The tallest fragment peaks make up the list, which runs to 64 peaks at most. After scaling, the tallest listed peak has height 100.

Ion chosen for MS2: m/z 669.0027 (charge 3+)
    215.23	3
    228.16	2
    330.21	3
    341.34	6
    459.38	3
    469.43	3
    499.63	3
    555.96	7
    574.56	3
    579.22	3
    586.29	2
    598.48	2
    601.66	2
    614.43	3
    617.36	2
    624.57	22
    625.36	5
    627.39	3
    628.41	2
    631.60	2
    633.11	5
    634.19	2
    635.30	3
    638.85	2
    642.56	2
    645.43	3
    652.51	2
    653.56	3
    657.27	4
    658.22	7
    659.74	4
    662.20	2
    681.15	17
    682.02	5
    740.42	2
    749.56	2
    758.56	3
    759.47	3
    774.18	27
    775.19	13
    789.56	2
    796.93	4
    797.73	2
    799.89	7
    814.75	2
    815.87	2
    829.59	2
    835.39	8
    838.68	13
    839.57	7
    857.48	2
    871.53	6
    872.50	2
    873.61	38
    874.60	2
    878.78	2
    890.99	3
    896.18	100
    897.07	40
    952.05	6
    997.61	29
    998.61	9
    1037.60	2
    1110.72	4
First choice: TLDEWLPASVDMKPSTSK [highly likely]
Modifications: none | Theoretical neutral mass: 2003.9874 Da | Matched intensity: 41% | Bonds covered: 6 of 17 | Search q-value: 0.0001 | Order not fixed by the main ion series: T1-L2, P7-D11, M12-K18
Assigned peaks:
m/z 896.18: y_16^2+
m/z 774.18: y_14^2+
m/z 624.57: y_12^2+
m/z 681.15: y_13^2+
m/z 838.68: y_15^2+
m/z 614.43: b_11^2+
m/z 758.56: b_6
m/z 645.43: b_5
m/z 459.38: b_4
m/z 330.21: b_3
m/z 215.23: b_2

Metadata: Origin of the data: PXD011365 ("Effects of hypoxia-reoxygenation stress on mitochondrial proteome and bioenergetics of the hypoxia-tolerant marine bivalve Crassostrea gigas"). Organism: Magallana gigas. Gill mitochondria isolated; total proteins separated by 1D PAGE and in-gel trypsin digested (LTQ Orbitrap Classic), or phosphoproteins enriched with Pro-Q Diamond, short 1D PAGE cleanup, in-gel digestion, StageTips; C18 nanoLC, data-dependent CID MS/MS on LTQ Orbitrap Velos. The sample: material: gill mitochondria; extract: phosphoprotein-enriched mitochondrial proteins. For digestion, trypsin was used. Fragment masses are of low resolution, good to about 0.5 m/z.